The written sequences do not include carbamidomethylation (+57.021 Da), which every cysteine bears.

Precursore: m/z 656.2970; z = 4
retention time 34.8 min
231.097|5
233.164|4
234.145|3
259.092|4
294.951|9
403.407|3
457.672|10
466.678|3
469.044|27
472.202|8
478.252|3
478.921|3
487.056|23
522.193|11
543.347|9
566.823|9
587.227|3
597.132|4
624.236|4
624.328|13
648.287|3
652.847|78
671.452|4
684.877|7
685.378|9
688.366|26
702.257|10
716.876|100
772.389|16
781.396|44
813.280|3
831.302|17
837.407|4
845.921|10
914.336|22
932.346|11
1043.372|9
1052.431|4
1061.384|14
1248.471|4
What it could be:
* IGDGEDDETEEGAGDM[Oxidation]SQVKPVLSK (99%)
PTMs: oxidation on M16
Elemental formula: C106H172N28O47S
Calculated mass: 2621.1650 Da
Precursor error: -2.3 ppm
Explained intensity: 80%
Backbone bonds with an ion: 14 of 24
From protein: C-Jun-amino-terminal kinase-interacting protein 3 (MAPK8IP3, Q9UPT6)
Location: 1296-1320
Organism: Homo sapiens
Peak labels:
ion	m/z
y2	234.145
y5	543.347
y6	671.452
y10++	566.823
y11++	624.328
y12++	652.847
y13++	688.366
y14++	716.876
y14+++	478.252
y15++	781.396
y16++	845.921
b5	472.202
b6	587.227
b7	702.257
b8	831.302
b9	932.346
b10	1061.384
y14-CH4SO++	684.877
y15-H2O++	772.389
y16-NH3++	837.407
b8-H2O	813.280
b9-H2O	914.336
b10-H2O	1043.372
int(ET)	231.097
int(EE)	259.092
y14-CH4SO++ iso1	685.378

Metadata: Sample: Homo sapiens. Protease for the digest: trypsin. Method used for fragmentation: HCD.